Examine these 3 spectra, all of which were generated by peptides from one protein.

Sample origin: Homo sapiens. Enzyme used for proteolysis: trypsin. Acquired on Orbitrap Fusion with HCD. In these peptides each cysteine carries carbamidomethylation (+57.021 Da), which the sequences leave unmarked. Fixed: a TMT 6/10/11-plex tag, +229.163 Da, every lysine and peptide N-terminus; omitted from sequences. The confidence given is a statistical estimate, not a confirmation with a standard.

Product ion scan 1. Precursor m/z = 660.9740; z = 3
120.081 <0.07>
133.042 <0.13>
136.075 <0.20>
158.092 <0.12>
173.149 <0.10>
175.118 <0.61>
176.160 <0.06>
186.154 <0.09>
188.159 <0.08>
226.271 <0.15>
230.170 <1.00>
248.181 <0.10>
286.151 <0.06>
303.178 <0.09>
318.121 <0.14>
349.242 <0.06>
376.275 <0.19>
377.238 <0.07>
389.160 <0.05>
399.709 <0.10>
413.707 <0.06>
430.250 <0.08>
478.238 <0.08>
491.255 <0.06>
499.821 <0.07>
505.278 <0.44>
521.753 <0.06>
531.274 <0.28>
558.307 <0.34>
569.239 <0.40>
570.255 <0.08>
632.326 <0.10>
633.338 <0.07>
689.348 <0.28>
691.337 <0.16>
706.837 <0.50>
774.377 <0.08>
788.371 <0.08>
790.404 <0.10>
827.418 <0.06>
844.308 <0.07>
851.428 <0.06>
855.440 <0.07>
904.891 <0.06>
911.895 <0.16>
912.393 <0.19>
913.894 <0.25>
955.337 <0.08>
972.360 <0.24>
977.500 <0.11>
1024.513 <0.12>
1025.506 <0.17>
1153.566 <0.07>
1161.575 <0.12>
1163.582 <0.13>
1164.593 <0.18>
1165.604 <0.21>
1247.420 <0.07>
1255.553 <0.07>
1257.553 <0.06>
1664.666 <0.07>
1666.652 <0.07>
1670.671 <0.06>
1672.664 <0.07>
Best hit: FKCDQCDYACR
Est. probability: 99%
Interpreted peaks: 120.081 immonium F; 133.042 immonium C(cam); 136.075 immonium Y; 158.092 y1-NH3; 175.118 y1; 230.170 whole tag; 318.121 y2-NH3; 349.242 a1; 377.238 b1; 389.160 y3-NH3; 505.278 b4++; 569.239 y4; 706.837 b7++; 788.371 b8++; 844.308 y6; 955.337 y7-NH3; 972.360 y7; 1247.420 y9

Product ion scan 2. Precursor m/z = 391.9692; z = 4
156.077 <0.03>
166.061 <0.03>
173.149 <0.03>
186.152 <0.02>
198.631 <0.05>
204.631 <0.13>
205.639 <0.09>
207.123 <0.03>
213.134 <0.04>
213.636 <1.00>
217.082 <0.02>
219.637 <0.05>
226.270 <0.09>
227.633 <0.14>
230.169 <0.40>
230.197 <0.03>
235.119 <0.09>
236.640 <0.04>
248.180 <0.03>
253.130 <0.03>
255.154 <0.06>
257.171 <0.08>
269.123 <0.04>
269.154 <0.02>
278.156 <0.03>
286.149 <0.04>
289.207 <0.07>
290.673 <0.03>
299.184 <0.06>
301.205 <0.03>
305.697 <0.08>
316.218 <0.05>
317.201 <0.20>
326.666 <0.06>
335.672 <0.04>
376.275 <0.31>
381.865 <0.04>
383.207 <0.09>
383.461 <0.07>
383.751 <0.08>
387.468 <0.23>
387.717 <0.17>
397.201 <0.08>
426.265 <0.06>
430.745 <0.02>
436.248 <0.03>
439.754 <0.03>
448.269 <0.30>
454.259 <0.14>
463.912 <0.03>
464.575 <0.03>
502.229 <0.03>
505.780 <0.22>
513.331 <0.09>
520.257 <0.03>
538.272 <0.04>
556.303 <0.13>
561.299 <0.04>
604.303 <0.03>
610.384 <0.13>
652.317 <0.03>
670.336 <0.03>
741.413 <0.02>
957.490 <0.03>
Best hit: SHTDERPHK
Est. probability: 99%
Interpreted peaks: 207.123 PH-CO internal; 217.082 TD internal; 227.633 b2++; 230.169 whole tag; 235.119 PH internal; 257.171 y2++; 269.154 b3-H2O++; 278.156 b3++; 286.149 ER internal; 289.207 a1; 299.184 y5+++; 305.697 y3++; 317.201 b1; 326.666 b4-H2O++; 335.672 b4++; 376.275 y1; 383.751 y4++; 387.468 p-H2O++++; 387.717 p-NH3++++; 397.201 b8+++; 426.265 a2; 436.248 b2-H2O; 439.754 y5-NH3++; 448.269 y5++; 454.259 b2; 505.780 y6++; 513.331 y2; 556.303 y7++; 610.384 y3; 652.317 b4-H2O; 670.336 b4

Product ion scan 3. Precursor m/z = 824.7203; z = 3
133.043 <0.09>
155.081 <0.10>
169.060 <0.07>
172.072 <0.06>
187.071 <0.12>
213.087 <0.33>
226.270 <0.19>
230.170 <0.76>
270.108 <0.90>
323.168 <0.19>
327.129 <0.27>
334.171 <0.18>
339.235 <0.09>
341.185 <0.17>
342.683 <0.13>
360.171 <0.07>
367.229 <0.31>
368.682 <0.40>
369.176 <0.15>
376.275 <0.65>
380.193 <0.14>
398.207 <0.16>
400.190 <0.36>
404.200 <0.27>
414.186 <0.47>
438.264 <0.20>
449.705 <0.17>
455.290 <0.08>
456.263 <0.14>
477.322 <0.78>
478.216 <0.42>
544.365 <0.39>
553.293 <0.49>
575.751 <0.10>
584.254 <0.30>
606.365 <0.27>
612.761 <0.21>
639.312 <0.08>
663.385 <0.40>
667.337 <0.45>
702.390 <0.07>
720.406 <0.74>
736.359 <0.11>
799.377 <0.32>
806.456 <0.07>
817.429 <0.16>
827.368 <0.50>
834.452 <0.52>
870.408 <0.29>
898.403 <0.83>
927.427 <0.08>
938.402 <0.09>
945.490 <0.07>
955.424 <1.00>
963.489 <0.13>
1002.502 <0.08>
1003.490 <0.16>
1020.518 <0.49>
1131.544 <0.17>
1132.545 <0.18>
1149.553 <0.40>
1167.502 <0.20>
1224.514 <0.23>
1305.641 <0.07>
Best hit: HADNCAGPDGVEGENGGETK
Est. probability: 99%
Interpreted peaks: 133.043 immonium C(cam); 155.081 GP internal; 172.072 NG internal; 187.071 AD internal; 213.087 PD internal; 230.170 whole tag; 270.108 GPD internal; 327.129 GPDG internal; 334.171 b4++; 339.235 a1; 367.229 b1; 369.176 PDGV internal; 376.275 y1; 414.186 b5++; 438.264 b2; 449.705 b6++; 477.322 y2; 478.216 b7++; 553.293 b3; 584.254 b9++; 606.365 y3; 612.761 b10++; 663.385 y4; 667.337 b4; 702.390 y5-H2O; 720.406 y5; 817.429 y6-NH3; 827.368 b5; 834.452 y6; 870.408 a6; 898.403 b6; 927.427 a7; 938.402 b7-NH3; 945.490 y7-H2O; 955.424 b7; 963.489 y7; 1002.502 y8-H2O; 1003.490 y8-NH3; 1020.518 y8; 1131.544 y9-H2O; 1132.545 y9-H2O iso1; 1149.553 y9; 1167.502 b9; 1224.514 b10; 1305.641 y11

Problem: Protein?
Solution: Transcriptional repressor CTCF (CTCF, P49711).

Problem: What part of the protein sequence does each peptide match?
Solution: SHTDERPHK (287-295), FKCDQCDYACR (495-505), HADNCAGPDGVEGENGGETK (573-592).

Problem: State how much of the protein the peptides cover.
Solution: 6% of the sequence (40 out of 727 residues).